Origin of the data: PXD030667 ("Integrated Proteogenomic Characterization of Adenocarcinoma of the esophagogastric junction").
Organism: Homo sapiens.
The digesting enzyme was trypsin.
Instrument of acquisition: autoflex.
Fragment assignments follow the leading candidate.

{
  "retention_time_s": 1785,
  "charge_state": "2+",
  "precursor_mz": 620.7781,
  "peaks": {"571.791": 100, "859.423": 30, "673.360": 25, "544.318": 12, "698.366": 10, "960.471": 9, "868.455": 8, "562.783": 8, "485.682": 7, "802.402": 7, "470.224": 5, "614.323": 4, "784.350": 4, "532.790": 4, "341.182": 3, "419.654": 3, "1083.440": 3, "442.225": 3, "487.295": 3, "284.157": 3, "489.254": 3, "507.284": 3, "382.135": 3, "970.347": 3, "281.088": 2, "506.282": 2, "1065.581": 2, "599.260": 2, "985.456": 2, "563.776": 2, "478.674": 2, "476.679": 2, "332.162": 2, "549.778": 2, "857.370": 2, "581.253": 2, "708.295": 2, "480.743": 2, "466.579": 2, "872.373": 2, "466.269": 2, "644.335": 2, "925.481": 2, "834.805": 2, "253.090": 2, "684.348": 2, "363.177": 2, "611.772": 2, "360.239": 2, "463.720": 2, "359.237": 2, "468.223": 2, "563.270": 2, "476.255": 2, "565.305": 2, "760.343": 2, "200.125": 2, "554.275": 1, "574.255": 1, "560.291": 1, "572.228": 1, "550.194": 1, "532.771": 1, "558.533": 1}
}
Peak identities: y3 = 359.237, y4 = 487.295, y5 = 544.318, y6 = 673.360, y7 = 802.402, y8 = 859.423, y9 = 960.471, y9 2+ = 480.743, b2 = 281.088, b3 = 382.135, b3-H3PO4 = 284.157, b4-H3PO4 = 341.182, b5-H3PO4 = 470.224, b5-H2O = 550.194, b6-H3PO4 = 599.260, b8-H3PO4 = 784.350, precursor-H3PO4 2+ = 571.791, precursor-H2O 2+ = 611.772
Proposed sequence: S(ph)LTGEEGQLAR
P(correct): 99%
Mods: phosphorylation on S1
Formula: C47H82N15O22P
Precursor mass error: -6.4 ppm
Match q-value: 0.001
Measured neutral mass: 1239.542 Da
Order not shown by the fragments: S1-L2, L9-R11